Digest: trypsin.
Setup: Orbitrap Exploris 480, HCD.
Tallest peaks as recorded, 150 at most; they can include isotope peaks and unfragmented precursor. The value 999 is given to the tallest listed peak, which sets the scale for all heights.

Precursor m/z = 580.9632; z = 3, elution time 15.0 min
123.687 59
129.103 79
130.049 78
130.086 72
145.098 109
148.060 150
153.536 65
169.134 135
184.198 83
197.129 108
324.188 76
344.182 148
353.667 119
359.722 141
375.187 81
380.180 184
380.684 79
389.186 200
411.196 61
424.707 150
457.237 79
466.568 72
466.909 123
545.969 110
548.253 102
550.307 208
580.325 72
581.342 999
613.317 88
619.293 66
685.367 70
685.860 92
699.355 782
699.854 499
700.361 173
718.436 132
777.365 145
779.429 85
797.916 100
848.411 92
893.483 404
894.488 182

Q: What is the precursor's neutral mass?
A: The neutral mass is 1739.868 Da, from (m/z − 1.00728) × 3.

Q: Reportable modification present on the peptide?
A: Modifications to report: none.

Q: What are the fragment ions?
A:
y1+ +E: 148.060
y3+ +PV: 344.182
y8+: 893.483
b4+: 411.196
b5+ +H: 548.253
b6+ +A: 619.293
b7++ +S: 353.667
b8+ +A: 777.365
b8++: 389.186
b9++ +A: 424.707
b14++: 699.355
y1-H2O+: 130.049
b8-H2O++: 380.180
a2+: 145.098
int PV-CO: 169.134
int PV: 197.129
int PARPQ: 550.307
b8-H2O++ iso1: 380.684
b14++ iso1: 699.854
b14++ iso2: 700.361
y8+ iso1: 894.488

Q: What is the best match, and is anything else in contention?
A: TATHHASAAPARPQPVE [0.99]

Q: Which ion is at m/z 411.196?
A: The peak at m/z 411.196 is b4+: the first 4 residues (TATH), charge 1+.